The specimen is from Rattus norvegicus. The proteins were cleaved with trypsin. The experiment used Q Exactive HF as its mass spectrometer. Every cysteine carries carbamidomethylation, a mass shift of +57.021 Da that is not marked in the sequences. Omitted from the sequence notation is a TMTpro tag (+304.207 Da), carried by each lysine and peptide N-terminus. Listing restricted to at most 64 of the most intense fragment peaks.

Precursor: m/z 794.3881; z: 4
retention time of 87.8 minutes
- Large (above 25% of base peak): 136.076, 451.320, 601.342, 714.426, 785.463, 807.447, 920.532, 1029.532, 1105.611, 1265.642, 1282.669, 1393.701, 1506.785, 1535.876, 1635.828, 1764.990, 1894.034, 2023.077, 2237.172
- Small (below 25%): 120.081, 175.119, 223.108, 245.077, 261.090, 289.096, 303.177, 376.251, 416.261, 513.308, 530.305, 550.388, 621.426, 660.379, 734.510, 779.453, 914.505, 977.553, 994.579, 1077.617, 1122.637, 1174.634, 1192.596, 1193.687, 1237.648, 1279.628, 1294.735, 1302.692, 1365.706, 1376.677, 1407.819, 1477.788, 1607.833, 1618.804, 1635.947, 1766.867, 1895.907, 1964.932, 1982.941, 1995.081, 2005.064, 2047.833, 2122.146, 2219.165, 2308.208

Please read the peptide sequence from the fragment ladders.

For the precursor at m/z 794.3881 in charge state 4+, the neutral mass is 3173.523 Da.

The y ions, taken from the C-terminus, build up from water plus a proton (19.018):
y1 175.119: +156.101 = R
y2 303.177: +128.058 = Q
y3 416.261: +113.084 = L/I
y4 530.305: +114.044 = N
y5 601.342: +71.037 = A
y6 714.426: +113.084 = L/I
y7 785.463: +71.037 = A
y8 914.505: +129.042 = E
y9 1029.532: +115.027 = D
y10 1192.596: +163.064 = Y
y11 1279.628: +87.032 = S
Intact peptide (MH+) less the final y ion: 1894.90 = an unread stretch

The b series is read from the N-terminus and starts from a proton (1.007):
b1 376.251: +375.244 = A with the terminal +304.21
b2 513.308: +137.057 = H
b3 660.379: +147.071 = F
b4 807.447: +147.068 = F
b5 920.532: +113.085 = L/I
b6 977.553: +57.021 = G
b7 1105.611: +128.058 = Q
b8 1265.642: +160.031 = C(+57.02)
b9 1393.701: +128.059 = Q
b10 1506.785: +113.084 = L/I
b11 1635.828: +129.043 = E
b12 1766.867: +131.039 = M
b13 1895.907: +129.040 = E
b14 1982.941: +87.034 = S

This spectrum was matched to AHFFLGQCQLEMESYDEAIANLQR, which has a computed mass of 3173.523 Da. The steps do not tell L from I, so the letters chosen there are not shown by the ladders.

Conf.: 0.99
Fragment assignments: 175.12 -> y1; 303.18 -> y2; 416.26 -> y3; 530.31 -> y4; 601.34 -> y5; 714.43 -> y6; 785.46 -> y7; 914.51 -> y8; 1029.53 -> y9; 1192.60 -> y10; 1279.63 -> y11; 376.25 -> b1; 513.31 -> b2; 660.38 -> b3; 807.45 -> b4; 920.53 -> b5; 977.55 -> b6; 1105.61 -> b7; 1265.64 -> b8; 1393.70 -> b9; 1506.79 -> b10; 1635.83 -> b11; 1766.87 -> b12; 1895.91 -> b13; 1982.94 -> b14; 1376.68 -> b9-NH3; 1618.80 -> b11-NH3; 1964.93 -> b14-H2O; 779.45 -> a4; 1077.62 -> a7; 1237.65 -> a8; 1365.71 -> a9; 1607.83 -> a11; 245.08 -> internal DE; 261.09 -> internal EM; 289.10 -> internal QC; 120.08 -> immonium F; 136.08 -> immonium Y
Probably co-isolated: RPIAQWHTLQVEEEVDAMLAVK, 4+, precursor 793.69. Ions: 451.32 -> y1; 550.39 -> y2; 621.43 -> y3; 734.51 -> y4; 1193.69 -> b7; 1294.74 -> b8; 1407.82 -> b9; 1535.88 -> b10